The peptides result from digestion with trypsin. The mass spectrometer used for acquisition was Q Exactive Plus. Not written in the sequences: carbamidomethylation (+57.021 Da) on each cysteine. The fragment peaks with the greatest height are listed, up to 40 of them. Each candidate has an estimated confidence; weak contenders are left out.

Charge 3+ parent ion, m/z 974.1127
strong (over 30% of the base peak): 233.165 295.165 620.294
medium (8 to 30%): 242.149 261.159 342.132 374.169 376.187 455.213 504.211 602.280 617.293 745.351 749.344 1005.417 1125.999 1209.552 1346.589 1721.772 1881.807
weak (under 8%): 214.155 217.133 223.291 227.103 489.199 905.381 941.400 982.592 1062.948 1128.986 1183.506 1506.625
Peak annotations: QL-CO internal 214.155, a2+ 233.165, QL internal 242.149, b2+ 261.159, y2+ 295.165, PFE internal 374.169, b3+ 376.187, DPFE internal 489.199, PFEID internal 602.280, PYDQL internal 617.293, b5+ 620.294, PYDQLQ internal 745.351, b6+ 749.344, b15++ 941.400, b17-NH3++ 1062.948, b18++ 1128.986, b14+ 1721.772, b15+ 1881.807
Match: FLDPFEIDDHQQVHCPYDQLQIY, good, 90%
Modified residues: only the fixed ones
Elemental formula: C133H186N32O41S
Share of listed intensity explained: 71%
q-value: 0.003
Measured neutral mass: 2919.316 Da
Peptide ends: one end was not made by the enzyme
Residues whose order the peaks leave open: F1-L2, P4-F5, I7-H14, P16-D18, Q19-Q21, I22-Y23